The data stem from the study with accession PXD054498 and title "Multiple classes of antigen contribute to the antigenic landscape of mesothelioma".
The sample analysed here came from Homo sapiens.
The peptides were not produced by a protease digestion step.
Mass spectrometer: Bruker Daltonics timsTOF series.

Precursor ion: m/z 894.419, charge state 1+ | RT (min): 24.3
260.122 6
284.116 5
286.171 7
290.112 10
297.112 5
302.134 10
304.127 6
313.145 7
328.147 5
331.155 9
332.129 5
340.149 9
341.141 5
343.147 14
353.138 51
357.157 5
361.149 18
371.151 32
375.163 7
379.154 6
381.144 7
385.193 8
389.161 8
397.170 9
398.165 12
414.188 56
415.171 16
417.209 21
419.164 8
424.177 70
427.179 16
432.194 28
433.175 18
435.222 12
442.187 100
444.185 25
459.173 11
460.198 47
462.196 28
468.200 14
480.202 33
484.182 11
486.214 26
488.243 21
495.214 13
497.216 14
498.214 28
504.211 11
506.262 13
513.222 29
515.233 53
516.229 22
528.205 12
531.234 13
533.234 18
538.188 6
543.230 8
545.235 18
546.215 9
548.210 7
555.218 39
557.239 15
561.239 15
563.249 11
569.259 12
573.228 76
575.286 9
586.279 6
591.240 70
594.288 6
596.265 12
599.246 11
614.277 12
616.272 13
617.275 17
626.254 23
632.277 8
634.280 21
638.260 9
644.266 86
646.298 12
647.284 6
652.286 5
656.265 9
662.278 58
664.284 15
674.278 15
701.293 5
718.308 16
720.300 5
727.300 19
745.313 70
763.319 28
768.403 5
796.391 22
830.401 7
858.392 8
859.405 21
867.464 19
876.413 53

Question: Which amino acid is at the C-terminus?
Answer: Leucine or isoleucine, i.e. L/I.

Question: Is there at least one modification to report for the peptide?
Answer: No modification to report.

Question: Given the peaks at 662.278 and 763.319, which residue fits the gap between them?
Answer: Observed 101.041, residue mass 101.048, matched to threonine (T).

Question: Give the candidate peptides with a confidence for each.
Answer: ETASAMATL
Certainty: 0.99

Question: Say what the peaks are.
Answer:
mz,ion
260.122,internal TAS
286.171,y3-H2O
290.112,internal SAM
302.134,b3
304.127,internal MAT
331.155,internal TASA
361.149,internal ASAM
371.151,b4-H2O
375.163,internal AMAT
389.161,b4
417.209,y4-H2O
435.222,y4
442.187,b5-H2O
460.198,b5
488.243,y5-H2O
506.262,y5
563.249,a6
573.228,b6-H2O
575.286,y6-H2O
591.240,b6
634.280,a7
644.266,b7-H2O
662.278,b7
745.313,b8-H2O
763.319,b8
876.413,p-H2O

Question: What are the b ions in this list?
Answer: b3, b4, b5, b6, b7 and b8.

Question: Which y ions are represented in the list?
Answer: y4 and y5.